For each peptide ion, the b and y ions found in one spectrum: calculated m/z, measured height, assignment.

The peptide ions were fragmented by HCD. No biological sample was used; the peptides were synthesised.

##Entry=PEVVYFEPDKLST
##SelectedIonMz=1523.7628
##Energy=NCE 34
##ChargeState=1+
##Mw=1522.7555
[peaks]
227.103/688 b_2
326.171/999 b_3
425.239/459 b_4
588.303/279 b_5
660.356/349 y_6
735.371/126 b_6
864.414/121 b_7
1099.531/78 y_9
1317.672/115 b_11
1404.705/92 b_12

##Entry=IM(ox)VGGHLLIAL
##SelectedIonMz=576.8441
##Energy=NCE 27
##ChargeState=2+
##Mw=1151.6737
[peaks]
132.102/192 y_1
203.139/496 y_2
261.127/430 b_2
306.152/41 b_6²⁺
316.223/94 y_3
360.195/83 b_3
362.694/374 b_7²⁺
419.236/999 b_8²⁺
475.778/531 b_9²⁺
511.297/217 b_10²⁺
520.302/65 y_10²⁺
611.297/105 b_6
724.381/196 b_7
793.493/158 y_8
837.465/604 b_8
892.561/457 y_9
950.549/496 b_9
1021.586/164 b_10
1039.597/97 y_10

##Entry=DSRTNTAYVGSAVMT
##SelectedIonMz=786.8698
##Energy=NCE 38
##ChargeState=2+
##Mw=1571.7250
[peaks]
120.066/74 y_1
251.106/299 y_2
359.167/53 b_3
373.675/122 b_7²⁺
455.207/216 b_8²⁺
460.215/17 b_4
504.741/84 b_9²⁺
533.252/41 b_10²⁺
574.258/38 b_5
675.306/98 b_6
746.343/688 b_7
909.406/999 b_8
1008.474/161 b_9
1065.496/115 b_10
1152.528/89 b_11
1223.565/253 b_12
1322.634/46 b_13

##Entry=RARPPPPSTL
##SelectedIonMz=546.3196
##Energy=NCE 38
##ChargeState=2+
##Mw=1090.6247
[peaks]
132.102/241 y_1
228.146/92 b_2
233.150/521 y_2
289.680/107 b_5²⁺
338.206/653 b_6²⁺
384.247/455 b_3
386.732/356 b_7²⁺
417.234/161 y_4
430.248/338 b_8²⁺
480.772/226 b_9²⁺
514.287/999 y_5
611.340/343 y_6
708.393/672 y_7
864.494/156 y_8
935.531/272 y_9

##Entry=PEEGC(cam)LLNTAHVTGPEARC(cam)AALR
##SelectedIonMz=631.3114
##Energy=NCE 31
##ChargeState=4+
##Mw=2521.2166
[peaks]
175.119/158 y_1
227.103/901 b_2
356.145/305 b_3
359.240/9 y_3
409.227/855 y_7²⁺
413.167/51 b_4
430.277/18 y_4
479.918/418 y_13³⁺
503.597/86 y_14³⁺
522.274/55 y_9²⁺
537.279/107 y_15³⁺
550.785/195 y_10²⁺
573.197/94 b_5
575.293/205 y_16³⁺
590.308/39 y_5
601.309/999 y_11²⁺
611.780/241 b_11²⁺
612.988/246 y_17³⁺
650.683/180 y_18³⁺
650.843/745 y_12²⁺
661.314/80 b_12²⁺
686.281/129 b_6
704.026/160 y_19³⁺
711.838/22 b_13²⁺
719.373/700 y_13²⁺
723.034/411 y_20³⁺
740.348/25 b_14²⁺
754.891/263 y_14²⁺
766.048/603 y_21³⁺
783.376/26 b_22³⁺
799.365/73 b_7
805.415/247 y_15²⁺
809.062/284 y_22³⁺
817.446/14 y_7
853.396/87 b_16²⁺
862.436/446 y_16²⁺
913.408/33 b_8
918.979/241 y_17²⁺
975.521/113 y_18²⁺
1014.456/16 b_9
1084.047/23 y_20²⁺
1085.493/44 b_10

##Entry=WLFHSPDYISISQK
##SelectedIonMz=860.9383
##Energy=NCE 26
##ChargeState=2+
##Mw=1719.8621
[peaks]
147.113/153 y_1
275.171/63 y_2
300.171/279 b_2
362.203/476 y_3
447.239/63 b_3
475.287/70 y_4
562.320/264 y_5
584.298/326 b_4
623.798/52 b_10²⁺
637.822/424 y_11²⁺
671.330/647 b_5
675.404/71 y_6
711.357/937 y_12²⁺
767.899/189 y_13²⁺
787.886/51 b_13²⁺
838.467/193 y_7
883.410/68 b_7
1046.473/121 b_8
1050.547/999 y_9
1137.579/839 y_10
1159.557/184 b_9
1246.589/60 b_10
1274.638/301 y_11
1359.673/139 b_11
1421.706/64 y_12

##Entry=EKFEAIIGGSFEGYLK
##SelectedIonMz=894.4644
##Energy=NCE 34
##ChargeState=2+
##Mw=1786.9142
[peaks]
147.113/198 y_1
258.145/320 b_2
260.197/235 y_2
405.213/443 b_3
423.260/116 y_3
480.282/509 y_4
534.256/121 b_4
605.293/144 b_5
609.324/197 y_5
718.377/173 b_6
756.393/145 y_6
829.943/24 y_15²⁺
831.461/49 b_7
843.425/104 y_7
900.446/234 y_8
945.504/20 b_9
957.468/999 y_9
1070.552/826 y_10
1183.636/339 y_11
1254.673/285 y_12
1365.668/65 b_13
1383.715/173 y_13
1530.784/179 y_14

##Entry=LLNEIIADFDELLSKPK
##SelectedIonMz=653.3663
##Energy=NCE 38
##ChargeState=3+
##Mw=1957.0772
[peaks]
147.113/116 y_1
227.175/956 b_2
244.166/999 y_2
341.218/130 b_3
372.261/146 y_3
459.293/519 y_4
470.261/424 b_4
538.803/103 y_9²⁺
572.377/546 y_5
631.835/123 y_11²⁺
685.461/325 y_6
814.503/141 y_7
929.530/310 y_8
1076.599/133 y_9
1191.626/135 y_10
1262.663/679 y_11
1375.747/387 y_12

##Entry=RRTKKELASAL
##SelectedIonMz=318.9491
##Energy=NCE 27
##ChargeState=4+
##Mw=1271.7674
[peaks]
132.102/613 y_1
203.139/39 y_2
304.863/27 b_7³⁺
313.210/74 b_2
328.542/197 b_8³⁺
335.727/39 b_5²⁺
357.552/381 b_9³⁺
381.232/276 b_10³⁺
400.248/58 b_6²⁺
456.791/370 b_7²⁺
492.309/999 b_8²⁺
535.825/669 b_9²⁺

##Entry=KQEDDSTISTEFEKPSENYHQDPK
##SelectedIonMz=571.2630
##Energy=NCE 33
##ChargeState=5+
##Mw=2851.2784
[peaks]
147.113/124 y_1
244.166/999 y_2
257.161/19 b_2
308.632/13 b_5²⁺
312.659/11 y_5²⁺
352.148/14 b_6²⁺
359.193/10 y_3
386.203/28 b_3
451.212/9 y_7²⁺
487.251/20 y_4
501.230/44 b_4
553.254/19 b_10²⁺
607.775/49 y_10²⁺
616.257/105 b_5
616.951/22 y_15³⁺
624.310/23 y_5
645.962/27 y_16³⁺
671.823/33 y_11²⁺
689.311/51 b_18³⁺
703.289/67 b_6
717.339/12 y_18³⁺
736.344/21 y_12²⁺
789.352/14 b_20³⁺
804.337/192 b_7
809.878/38 y_13²⁺
874.400/30 y_14²⁺
917.421/17 b_8
924.924/16 y_15²⁺
968.440/32 y_16²⁺
1214.544/59 y_10

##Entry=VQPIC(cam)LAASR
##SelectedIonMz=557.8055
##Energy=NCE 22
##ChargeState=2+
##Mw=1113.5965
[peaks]
175.119/3 y_1
228.134/618 b_2
262.151/7 y_2
325.187/6 b_3
333.188/11 y_3
339.174/2 y_6²⁺
395.716/3 y_7²⁺
404.225/15 y_4
438.271/11 b_4
444.242/999 y_8²⁺
508.271/29 y_9²⁺
517.309/15 y_5
598.302/4 b_5
677.340/53 y_6
711.386/3 b_6
782.423/3 b_7
790.424/14 y_7
853.460/2 b_8
887.477/909 y_8
940.492/1 b_9
1015.535/1 y_9